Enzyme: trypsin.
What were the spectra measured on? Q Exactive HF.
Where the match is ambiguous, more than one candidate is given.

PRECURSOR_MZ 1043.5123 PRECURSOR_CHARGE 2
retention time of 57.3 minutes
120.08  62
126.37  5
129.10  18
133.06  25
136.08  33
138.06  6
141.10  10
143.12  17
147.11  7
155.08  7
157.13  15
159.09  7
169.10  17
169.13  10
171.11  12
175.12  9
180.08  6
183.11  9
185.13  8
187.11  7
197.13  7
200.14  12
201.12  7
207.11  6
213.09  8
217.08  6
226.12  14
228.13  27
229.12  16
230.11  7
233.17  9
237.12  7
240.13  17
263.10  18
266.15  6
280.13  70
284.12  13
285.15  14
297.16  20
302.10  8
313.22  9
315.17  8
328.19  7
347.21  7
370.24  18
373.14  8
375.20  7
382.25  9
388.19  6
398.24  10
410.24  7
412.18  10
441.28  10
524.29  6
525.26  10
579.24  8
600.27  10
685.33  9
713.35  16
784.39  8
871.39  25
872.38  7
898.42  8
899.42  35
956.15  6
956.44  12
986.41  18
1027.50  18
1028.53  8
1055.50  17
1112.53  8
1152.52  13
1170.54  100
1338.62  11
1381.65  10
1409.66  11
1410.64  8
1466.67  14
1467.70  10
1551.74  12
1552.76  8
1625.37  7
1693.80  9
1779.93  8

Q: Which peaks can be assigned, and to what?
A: y(1) (133.06), y(2) (280.13), b(2) (185.13), b(7) (713.35), b(8) (784.39), b(9) (899.42), b(10) (956.44), b(11) (1055.50), b(12) (1170.54), b(14) (1338.62), b(15) (1409.66), b(16) (1466.67), b(19) (1693.80), y(2)-17 (263.10), y(3)-18 (375.20), b(12)-18 (1152.52), a(2) (157.13), int. GLG (228.13), int. PAA (240.13), int. DPA (284.12), int. GLGG (285.15), int. PAAG (297.16), int. DGE (302.10), int. DGEA (373.14), int. PAAGL (410.24), F immonium (120.08)

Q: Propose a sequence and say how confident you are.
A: AIDGEARADGVDPAAGLGGIFN [0.99]

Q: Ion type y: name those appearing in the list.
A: y1 and y2.

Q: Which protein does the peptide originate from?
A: Heat shock protein sti1 homolog (CNMCM8927_002301, A0AAN5YHX6, Aspergillus lentulus), residues 116 to 137 (not unique: other genes encoding it, 2).

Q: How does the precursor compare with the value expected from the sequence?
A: From the calculated m/z, 1043.5136, an error of -1.3 ppm follows.

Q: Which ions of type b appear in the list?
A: b2, b7, b8, b9, b10, b11, b12, b14, b15, b16 and b19.